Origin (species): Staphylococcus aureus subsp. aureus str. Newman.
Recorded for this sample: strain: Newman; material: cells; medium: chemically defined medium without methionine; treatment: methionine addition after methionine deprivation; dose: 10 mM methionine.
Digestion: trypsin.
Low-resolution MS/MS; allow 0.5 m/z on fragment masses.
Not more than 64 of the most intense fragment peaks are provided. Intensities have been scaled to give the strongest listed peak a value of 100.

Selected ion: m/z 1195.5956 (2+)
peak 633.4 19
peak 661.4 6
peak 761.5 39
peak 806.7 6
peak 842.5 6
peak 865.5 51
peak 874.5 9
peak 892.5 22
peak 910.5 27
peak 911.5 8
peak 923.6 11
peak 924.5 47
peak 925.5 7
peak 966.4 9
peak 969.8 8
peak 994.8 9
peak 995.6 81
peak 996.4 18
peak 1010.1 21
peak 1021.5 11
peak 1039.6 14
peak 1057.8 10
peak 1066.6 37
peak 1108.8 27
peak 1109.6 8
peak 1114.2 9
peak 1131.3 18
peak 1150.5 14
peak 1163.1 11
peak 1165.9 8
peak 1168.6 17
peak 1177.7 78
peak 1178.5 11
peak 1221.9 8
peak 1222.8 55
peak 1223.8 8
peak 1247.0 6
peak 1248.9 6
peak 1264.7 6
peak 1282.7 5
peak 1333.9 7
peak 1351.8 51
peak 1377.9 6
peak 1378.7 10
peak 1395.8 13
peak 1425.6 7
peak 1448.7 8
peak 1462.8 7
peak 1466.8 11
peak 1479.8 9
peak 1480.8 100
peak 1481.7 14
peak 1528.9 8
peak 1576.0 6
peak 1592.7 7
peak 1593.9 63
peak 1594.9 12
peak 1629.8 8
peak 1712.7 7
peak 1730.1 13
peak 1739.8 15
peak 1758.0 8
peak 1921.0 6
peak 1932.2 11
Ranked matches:
* EELSSDK[Label:13C(6)15N(2)]LEENIAYQYATIR[Label:13C(6)15N(4)] 0.99
Molecular formula: C91[13C]12H162N20[15N]6O38
Theoretical neutral mass: 2389.1768 Da
Precursor error: -0.1 ppm
Bonds covered: 15 of 19
From protein: Glucose-6-phosphate isomerase (pgi, A6QFH3)
Taxon: Staphylococcus aureus
Fragment annotation:
mz,ion
633.4,y5
661.4,b6
761.5,y6
865.5,y14^2+
892.5,b8-H2O
910.5,b8
911.5,b8 M+1
924.5,y7
925.5,y7 M+1
995.6,y8
996.4,y8 M+1
1010.1,y17^2+
1021.5,b9-H2O
1039.6,b9
1057.8,y18-H2O^2+
1066.6,y18^2+
1108.8,y9
1109.6,y9 M+1
1131.3,y19^2+
1150.5,b10-H2O
1168.6,b10
1222.8,y10
1223.8,y10 M+1
1264.7,b11-H2O
1282.7,b11
1333.9,y11-H2O
1351.8,y11
1378.7,b12-NH3
1395.8,b12
1448.7,b13-H2O
1462.8,y12-H2O
1466.8,b13
1480.8,y12
1481.7,y12 M+1
1576.0,y13-H2O
1593.9,y13
1594.9,y13 M+1
1629.8,b14
1730.1,y14
1739.8,b15-H2O
1758.0,b15
1921.0,b16
1932.2,y16